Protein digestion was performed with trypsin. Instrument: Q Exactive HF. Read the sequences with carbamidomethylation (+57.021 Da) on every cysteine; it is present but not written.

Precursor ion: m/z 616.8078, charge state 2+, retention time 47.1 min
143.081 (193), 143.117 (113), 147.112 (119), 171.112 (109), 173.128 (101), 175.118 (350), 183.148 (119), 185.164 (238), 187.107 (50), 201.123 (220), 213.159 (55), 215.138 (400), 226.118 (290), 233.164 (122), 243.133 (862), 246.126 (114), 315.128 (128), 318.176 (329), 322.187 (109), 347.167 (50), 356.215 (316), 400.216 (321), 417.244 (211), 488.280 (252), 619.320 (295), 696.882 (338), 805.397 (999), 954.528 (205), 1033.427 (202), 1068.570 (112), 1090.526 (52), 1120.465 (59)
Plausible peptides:
1) AADGIWMAVGNK, secure
PTMs: none; Chemical formula: C54H85N15O16S; Mass error: -0.7 ppm; Explained intensity: 39%; Stretches of unproven order: D3-G4, G10-N11
Labelled peaks: 143.08 b2, 147.11 y1, 315.13 b4, 318.18 y3, 400.22 y4-NH3, 417.24 y4, 488.28 y5, 619.32 y6, 805.40 y7, 1090.53 y10